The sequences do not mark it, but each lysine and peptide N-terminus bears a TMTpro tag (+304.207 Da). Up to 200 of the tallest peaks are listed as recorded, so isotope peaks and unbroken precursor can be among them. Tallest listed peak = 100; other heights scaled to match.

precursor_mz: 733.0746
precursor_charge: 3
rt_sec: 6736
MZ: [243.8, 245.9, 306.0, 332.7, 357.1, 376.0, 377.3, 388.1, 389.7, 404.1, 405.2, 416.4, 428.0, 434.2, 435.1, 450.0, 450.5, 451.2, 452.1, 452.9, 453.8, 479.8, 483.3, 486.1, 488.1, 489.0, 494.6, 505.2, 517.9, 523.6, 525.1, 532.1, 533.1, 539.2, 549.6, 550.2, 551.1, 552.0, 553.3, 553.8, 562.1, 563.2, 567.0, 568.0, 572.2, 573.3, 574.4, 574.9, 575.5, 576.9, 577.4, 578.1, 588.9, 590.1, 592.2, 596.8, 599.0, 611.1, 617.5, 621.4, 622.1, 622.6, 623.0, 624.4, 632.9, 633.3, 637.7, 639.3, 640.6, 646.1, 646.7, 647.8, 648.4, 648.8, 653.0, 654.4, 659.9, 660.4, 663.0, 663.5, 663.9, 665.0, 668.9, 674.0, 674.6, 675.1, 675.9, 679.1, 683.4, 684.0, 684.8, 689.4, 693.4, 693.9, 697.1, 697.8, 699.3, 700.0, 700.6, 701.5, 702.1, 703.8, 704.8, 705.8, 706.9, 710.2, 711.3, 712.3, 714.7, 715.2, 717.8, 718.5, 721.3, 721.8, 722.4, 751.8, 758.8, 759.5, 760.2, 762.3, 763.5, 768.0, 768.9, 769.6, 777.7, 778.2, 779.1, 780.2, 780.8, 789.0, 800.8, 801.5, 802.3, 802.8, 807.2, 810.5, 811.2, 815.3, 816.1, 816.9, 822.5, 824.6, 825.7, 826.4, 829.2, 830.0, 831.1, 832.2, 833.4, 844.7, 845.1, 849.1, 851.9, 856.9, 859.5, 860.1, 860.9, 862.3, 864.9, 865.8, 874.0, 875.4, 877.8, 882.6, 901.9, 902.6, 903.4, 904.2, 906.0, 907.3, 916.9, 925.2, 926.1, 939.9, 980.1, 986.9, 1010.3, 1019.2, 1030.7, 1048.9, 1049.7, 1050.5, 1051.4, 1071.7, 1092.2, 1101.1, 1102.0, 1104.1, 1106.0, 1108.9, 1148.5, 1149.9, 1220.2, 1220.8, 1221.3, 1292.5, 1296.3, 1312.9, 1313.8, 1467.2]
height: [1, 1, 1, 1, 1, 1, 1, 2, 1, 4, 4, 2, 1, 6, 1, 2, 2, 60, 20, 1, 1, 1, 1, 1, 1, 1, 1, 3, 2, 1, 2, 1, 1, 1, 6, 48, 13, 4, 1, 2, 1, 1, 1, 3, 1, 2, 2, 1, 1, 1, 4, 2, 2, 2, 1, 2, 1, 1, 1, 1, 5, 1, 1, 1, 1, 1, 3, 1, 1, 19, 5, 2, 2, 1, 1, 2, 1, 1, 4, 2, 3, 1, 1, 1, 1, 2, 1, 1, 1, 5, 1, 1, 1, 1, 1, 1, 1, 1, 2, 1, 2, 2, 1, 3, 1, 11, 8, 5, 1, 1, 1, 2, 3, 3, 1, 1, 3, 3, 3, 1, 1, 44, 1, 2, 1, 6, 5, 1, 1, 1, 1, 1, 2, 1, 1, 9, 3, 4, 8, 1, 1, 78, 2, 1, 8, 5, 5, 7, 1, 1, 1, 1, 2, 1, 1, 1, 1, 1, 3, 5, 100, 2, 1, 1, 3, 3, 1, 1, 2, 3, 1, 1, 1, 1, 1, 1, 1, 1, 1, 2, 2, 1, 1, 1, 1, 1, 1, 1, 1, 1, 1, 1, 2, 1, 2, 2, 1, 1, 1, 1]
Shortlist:
#1 EAGLGVAM(ox)GNAQDIVK, probability 99%
PTMs: oxidation on M8; Chemical formula: C82[13C]14H163N21[15N]4O30S; Calculated monoisotopic mass: 2196.2069 Da; Intensity explained: 57%; Backbone bonds with an ion: 8 of 15; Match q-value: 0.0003; Observed mass: 2196.202 Da; Order not fixed by the main ion series: E1-A2, G3-V6, A7-M8, G9-A11
Peak identities: y1 = 451.2, y2 = 550.2, y10 2+ = 684.0, b2 = 505.2, b8 2+ = 525.1, b11 2+ = 646.1, b12 2+ = 710.2, b13 2+ = 768.0, b14 2+ = 824.6, b15 2+ = 874.0, b13-H2O 2+ = 758.8, b14-H2O 2+ = 815.3, b15-H2O 2+ = 864.9, y1 iso1 = 452.1, y2 iso1 = 551.1

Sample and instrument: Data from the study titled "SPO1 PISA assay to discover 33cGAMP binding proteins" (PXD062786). Source organism: Bacillus phage SPO1. Recorded for this sample: material: phage-infected cell lysate; extract: soluble protein after heat treatment (PISA); multiplexed conditions: buffer control, 3′3′-cGAMP 200 µM, 3′3′-cGG 200 µM; heat gradient 48–58 °C. Enzyme: trypsin. Note that the data were acquired on Orbitrap Eclipse with CID fragmentation. Fragment m/z values are accurate only to about 0.5.